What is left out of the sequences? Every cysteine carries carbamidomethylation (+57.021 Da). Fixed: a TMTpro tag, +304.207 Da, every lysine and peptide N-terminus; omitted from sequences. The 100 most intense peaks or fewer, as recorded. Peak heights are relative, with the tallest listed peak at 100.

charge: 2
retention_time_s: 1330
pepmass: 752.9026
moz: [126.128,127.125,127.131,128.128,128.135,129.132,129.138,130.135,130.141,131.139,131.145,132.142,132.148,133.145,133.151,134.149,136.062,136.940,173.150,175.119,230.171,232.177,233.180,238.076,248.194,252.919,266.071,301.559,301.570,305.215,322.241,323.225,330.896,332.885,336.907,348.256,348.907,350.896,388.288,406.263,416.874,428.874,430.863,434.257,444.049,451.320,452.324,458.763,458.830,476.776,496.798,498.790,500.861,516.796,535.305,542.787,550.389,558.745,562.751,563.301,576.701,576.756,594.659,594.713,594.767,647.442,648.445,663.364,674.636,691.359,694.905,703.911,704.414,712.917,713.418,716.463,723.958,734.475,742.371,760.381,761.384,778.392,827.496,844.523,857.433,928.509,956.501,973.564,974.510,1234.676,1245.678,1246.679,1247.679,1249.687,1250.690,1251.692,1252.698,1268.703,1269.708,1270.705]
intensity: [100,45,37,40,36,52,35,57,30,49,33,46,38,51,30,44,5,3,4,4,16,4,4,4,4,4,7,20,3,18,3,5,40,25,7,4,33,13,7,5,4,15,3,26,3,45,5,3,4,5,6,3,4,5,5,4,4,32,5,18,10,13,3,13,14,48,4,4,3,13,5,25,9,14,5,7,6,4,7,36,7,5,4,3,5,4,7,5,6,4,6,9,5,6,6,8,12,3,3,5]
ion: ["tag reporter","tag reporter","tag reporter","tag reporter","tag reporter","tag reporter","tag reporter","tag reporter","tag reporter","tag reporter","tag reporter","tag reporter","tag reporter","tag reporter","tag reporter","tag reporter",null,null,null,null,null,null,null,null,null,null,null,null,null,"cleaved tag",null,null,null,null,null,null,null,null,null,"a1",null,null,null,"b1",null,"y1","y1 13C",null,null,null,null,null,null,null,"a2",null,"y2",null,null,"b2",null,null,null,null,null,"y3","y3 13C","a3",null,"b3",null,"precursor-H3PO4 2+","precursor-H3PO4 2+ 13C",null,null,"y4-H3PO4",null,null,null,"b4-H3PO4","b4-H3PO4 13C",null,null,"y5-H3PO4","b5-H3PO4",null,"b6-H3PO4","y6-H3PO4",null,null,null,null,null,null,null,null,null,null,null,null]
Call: EEQS(+79.97)PVK
Probability: 0.99
Formula: C50[13C]14H108N11[15N]4O23P
Monoisotopic mass: 1503.7831 Da
Error: +5.0 ppm
Intensity explained: 67%
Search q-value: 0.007
Protein match: Microtubule-associated protein 1B (Map1b, P14873)
Protein's organism: Mus musculus
Measured neutral mass: 1503.791 Da
Stretches of unproven order: none

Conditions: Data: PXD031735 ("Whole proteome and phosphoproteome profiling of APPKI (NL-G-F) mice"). Species of origin: Mus musculus. Sample details: material: brain. Proteolysis: trypsin. Spectra from Q Exactive HF, fragmentation method HCD.